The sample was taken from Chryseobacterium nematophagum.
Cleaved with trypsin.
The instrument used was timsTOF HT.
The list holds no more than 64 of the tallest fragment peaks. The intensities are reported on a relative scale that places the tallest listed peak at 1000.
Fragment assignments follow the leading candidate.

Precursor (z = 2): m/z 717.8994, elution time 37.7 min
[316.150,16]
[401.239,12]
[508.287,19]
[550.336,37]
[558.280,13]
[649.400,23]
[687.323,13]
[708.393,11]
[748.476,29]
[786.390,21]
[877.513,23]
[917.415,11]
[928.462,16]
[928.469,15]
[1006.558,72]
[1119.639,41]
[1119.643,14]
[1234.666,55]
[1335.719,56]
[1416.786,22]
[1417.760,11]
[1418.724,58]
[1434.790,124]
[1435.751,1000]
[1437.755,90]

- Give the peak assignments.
  550.336 [y4], 649.400 [y5 +V], 748.476 [y6 +V], 877.513 [y7 +E], 1006.558 [y8 +E], 1119.639 [y9 +I], 1234.666 [y10 +D], 1335.719 [y11 +T], 316.150 [b3 +VTD], 558.280 [b5 +IE], 687.323 [b6 +E], 786.390 [b7 +V], 1434.790 [precursor]

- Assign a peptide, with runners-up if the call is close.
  {"VTDIEEVVFQKK": "confident, 99%"}

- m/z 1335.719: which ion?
  For m/z 1335.719, the assignment is y11: the last 11 residues (TDIEEVVFQKK), charge 1+.

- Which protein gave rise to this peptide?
  TonB-dependent receptor (D1631_11300, A0A3M7TKK6), residues 29 to 40 (other genes whose proteins hold it: 1).

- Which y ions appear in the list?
  y4, y5, y6, y7, y8, y9, y10 and y11.